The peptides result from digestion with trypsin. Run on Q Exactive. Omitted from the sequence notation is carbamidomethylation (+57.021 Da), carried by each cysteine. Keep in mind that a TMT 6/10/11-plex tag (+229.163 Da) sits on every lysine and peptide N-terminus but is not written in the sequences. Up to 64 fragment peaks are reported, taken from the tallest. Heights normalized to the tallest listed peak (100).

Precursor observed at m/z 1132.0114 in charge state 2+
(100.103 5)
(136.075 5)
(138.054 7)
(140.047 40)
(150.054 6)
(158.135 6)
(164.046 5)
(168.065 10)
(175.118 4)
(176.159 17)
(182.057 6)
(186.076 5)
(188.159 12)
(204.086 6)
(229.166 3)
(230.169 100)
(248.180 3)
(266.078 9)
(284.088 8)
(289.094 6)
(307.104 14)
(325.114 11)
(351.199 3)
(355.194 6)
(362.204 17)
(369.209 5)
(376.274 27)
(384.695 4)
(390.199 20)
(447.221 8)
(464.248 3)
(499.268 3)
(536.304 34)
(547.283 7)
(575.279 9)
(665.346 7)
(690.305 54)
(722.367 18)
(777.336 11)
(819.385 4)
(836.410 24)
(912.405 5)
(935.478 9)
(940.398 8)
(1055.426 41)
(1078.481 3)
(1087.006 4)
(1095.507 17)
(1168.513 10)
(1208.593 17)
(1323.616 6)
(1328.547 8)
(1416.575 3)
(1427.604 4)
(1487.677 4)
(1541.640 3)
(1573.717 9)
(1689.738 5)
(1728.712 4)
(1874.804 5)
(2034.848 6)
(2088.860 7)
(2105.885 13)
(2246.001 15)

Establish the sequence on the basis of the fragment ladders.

The neutral mass of the precursor (m/z 1132.0114, 2+) is 2262.008 Da.

y series, C-terminal end first, starting from the mass of water plus a proton (19.018):
y1 376.274: +357.256 = K(+229.16)
y2 536.304: +160.030 = C(+57.02)
y3 665.346: +129.042 = E
y4 722.367: +57.021 = G
y5 836.410: +114.043 = N
y6 935.478: +99.068 = V
y7 1095.507: +160.029 = C(+57.02)
y8 1208.593: +113.086 = L/I
y9 1323.616: +115.023 = D
y11 1573.717: +250.101 = a gap that fits S + Y (order open)
The gap from the last y ion to the whole peptide (MH+) is 689.30, which corresponds to a stretch of undetermined residues

b ions in order from the N-terminus, measured from a proton (1.007):
b1 390.199: +389.192 = C(+57.02) with the terminal +229.16
b2 447.221: +57.022 = G
b3 575.279: +128.058 = Q
b4 690.305: +115.026 = D
b5 777.336: +87.031 = S
b6 940.398: +163.062 = Y
b7 1055.426: +115.028 = D
b8 1168.513: +113.087 = L/I
b9 1328.547: +160.034 = C(+57.02)
b10 1427.604: +99.057 = V
b11 1541.640: +114.036 = N

Answer: the peptide is CGQDSYDICVNGECK, with calculated mass 2262.012 Da. These steps cannot tell L from I.

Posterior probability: 99%
Matched peaks: [(376.274, "y1"), (536.304, "y2"), (665.346, "y3"), (722.367, "y4"), (836.410, "y5"), (935.478, "y6"), (1095.507, "y7"), (1208.593, "y8"), (1323.616, "y9"), (1573.717, "y11"), (390.199, "b1"), (447.221, "b2"), (575.279, "b3"), (690.305, "b4"), (777.336, "b5"), (940.398, "b6"), (1055.426, "b7"), (1168.513, "b8"), (1328.547, "b9"), (1427.604, "b10"), (1541.640, "b11"), (819.385, "y5-NH3"), (1078.481, "y7-NH3"), (362.204, "a1"), (547.283, "a3"), (912.405, "a6"), (136.075, "imm. Y"), (230.169, "intact tag")]